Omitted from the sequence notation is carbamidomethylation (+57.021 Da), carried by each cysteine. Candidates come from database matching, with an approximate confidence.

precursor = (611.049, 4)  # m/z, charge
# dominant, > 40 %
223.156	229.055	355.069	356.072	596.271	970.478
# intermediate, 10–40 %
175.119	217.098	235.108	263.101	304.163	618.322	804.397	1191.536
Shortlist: {"FDEGKIVLNSFSNGEWGKEER": 0.90}
Molecular formula: C108H161N29O36 | Share of listed intensity explained: 37% | Bond coverage: 6 of 20 | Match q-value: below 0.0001 | Protein's organism: Caenorhabditis elegans | Order taken from the database: F1-D2, E3-F11, S12-E15, G17-E19
Fragment assignments: 175.119 [y1] | 235.108 [a2] | 263.101 [b2] | 304.163 [y2] | 596.271 [y10(2+)] | 618.322 [y5] | 804.397 [y6] | 1191.536 [y10]

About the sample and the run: Sampled organism(s): Caenorhabditis elegans. Sample conditions: material: whole animals, neuronal proteins labelled by TurboID; genotype: pan-neuronal pkc-1(A160E) gain of function; pan-neuronal TurboID; time: young adult; extract: streptavidin-enriched proteins, total peptides. Digestion was done with trypsin. Recorded with HCD fragmentation (instrument: Q Exactive HF).